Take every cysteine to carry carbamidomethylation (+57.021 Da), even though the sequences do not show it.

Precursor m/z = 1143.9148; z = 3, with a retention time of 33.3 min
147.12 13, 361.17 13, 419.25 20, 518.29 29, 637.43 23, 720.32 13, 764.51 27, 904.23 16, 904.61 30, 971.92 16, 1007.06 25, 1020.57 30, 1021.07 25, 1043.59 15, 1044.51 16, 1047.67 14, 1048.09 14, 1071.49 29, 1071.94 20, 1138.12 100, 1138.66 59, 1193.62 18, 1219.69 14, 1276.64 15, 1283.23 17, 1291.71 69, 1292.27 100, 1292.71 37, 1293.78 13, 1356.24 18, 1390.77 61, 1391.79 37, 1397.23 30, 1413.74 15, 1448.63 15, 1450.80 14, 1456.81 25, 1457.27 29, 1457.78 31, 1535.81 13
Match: FAAEVSDKPVINAGSGTEEHPTQAIQDLYTIK 0.90
Modifications: none
Calculated monoisotopic mass: 3428.7100 Da
Matched intensity: 54%
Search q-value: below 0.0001
Protein's organism: Nitrosopumilus maritimus
Measured neutral mass: 3428.723 Da
Residues whose order the peaks leave open: F1-E4, S6-D7, P9-V10, I11-E19, T22-D27, L28-Y29, T30-I31
Marked peaks:
147.12 13 y1+, 361.17 13 y3+, 419.25 20 b4+, 518.29 29 b5+, 637.43 23 y5+, 720.32 13 b7+, 764.51 27 y13++, 904.23 16 y25+++, 904.61 30 n/a, 971.92 16 n/a, 1007.06 25 y18-H2O++, 1020.57 30 b20++, 1021.07 25 n/a, 1043.59 15 n/a, 1044.51 16 b10+ or y19++, 1047.67 14 y29+++ or y9-NH3+, 1048.09 14 n/a, 1071.49 29 n/a, 1071.94 20 n/a, 1138.12 100 precursor-H2O+++, 1138.66 59 n/a, 1193.62 18 y22++, 1219.69 14 n/a, 1276.64 15 y11-NH3+, 1283.23 17 n/a, 1291.71 69 y24++, 1292.27 100 n/a, 1292.71 37 n/a, 1293.78 13 y11+, 1356.24 18 n/a, 1390.77 61 y12+, 1391.79 37 y12+ 13C, 1397.23 30 b27++, 1413.74 15 n/a, 1448.63 15 n/a, 1450.80 14 n/a, 1456.81 25 y27++, 1457.27 29 n/a, 1457.78 31 n/a, 1535.81 13 n/a

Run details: Sample organism: Nitrosopumilus maritimus SCM1. Protein cleavage by trypsin. Data were collected on Orbitrap Fusion. Fragment tolerance: 0.5 m/z.